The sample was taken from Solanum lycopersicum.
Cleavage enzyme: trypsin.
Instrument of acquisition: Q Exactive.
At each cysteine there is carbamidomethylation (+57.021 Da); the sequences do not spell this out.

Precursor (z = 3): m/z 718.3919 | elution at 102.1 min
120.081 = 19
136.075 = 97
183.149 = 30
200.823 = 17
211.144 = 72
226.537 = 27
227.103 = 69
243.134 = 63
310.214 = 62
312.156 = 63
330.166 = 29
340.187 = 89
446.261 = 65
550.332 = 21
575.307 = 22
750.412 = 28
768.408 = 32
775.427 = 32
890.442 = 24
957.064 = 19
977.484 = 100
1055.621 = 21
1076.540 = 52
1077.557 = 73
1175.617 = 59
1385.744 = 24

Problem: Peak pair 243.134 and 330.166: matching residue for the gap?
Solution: Observed difference: 87.032. Matching residue: serine (S). Residue mass: 87.032.

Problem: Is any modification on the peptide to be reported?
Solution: None.

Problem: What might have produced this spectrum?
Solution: IESVPELPLVVSDSIEGIEK [0.99]

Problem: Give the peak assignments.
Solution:
ion	m/z
int(LP-CO)	183.149
int(LP)	211.144
int(PE)	227.103
b2+	243.134
int(PLV)	310.214
b3-H2O+	312.156
b3+	330.166
int(PEL)	340.187
y4+	446.261
y5+	575.307
b7-H2O+	750.412
b7+	768.408
y7+	775.427
y8+	890.442
y9+	977.484
y10+	1076.540
y11+	1175.617
y13+	1385.744

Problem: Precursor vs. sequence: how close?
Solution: Referenced to the computed m/z of 718.3911, the error is +1.1 ppm.